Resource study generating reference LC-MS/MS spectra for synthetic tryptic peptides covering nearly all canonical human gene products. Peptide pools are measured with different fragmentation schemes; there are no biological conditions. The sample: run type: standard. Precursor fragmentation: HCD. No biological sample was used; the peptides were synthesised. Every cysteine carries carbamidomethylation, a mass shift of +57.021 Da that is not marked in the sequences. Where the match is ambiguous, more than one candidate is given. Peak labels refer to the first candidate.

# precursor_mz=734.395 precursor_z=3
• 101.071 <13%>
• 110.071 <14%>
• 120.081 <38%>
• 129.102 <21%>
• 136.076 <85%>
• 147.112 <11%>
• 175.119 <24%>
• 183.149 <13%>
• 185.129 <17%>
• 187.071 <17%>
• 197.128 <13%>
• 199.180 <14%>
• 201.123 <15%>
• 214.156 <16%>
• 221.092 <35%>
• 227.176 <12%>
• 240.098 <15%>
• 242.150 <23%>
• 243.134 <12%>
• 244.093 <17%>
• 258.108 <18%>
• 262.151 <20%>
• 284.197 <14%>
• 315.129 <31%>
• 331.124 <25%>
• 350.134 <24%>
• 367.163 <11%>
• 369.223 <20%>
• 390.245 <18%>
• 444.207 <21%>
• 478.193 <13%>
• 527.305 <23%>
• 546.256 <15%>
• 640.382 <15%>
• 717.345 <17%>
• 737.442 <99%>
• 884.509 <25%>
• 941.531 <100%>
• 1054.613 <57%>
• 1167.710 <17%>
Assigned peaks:
y1: 175.119
y2: 262.151
y3: 390.245
y4: 527.305
y6: 737.442
y6 2+: 369.223
y7: 884.509
y8: 941.531
y9: 1054.613
y10: 1167.710
b2: 221.092
b3: 350.134
b4: 478.193
int. GE: 187.071
int. LL-CO: 199.180
int. LS: 201.123
int. QL-CO: 214.156
int. LL: 227.176
int. EQ-H2O: 240.098
int. QL: 242.150
int. DQ: 244.093
int. EQ: 258.108
int. LLG: 284.197
int. GEQ: 315.129
int. SDQ: 331.124
int. LSDQ: 444.207
Q immonium: 101.071
H immonium: 110.071
F immonium: 120.081
Y immonium: 136.076
Suggested sequence: YGEQLLSDQLLGFPLHKSR - 0.99
Modified residues: none; Calculated mass: 2200.1641 Da; Explained intensity: 86%; Bond coverage: 12 of 18; Order taken from the database: Y1-G2, L5-Q9, P14-L15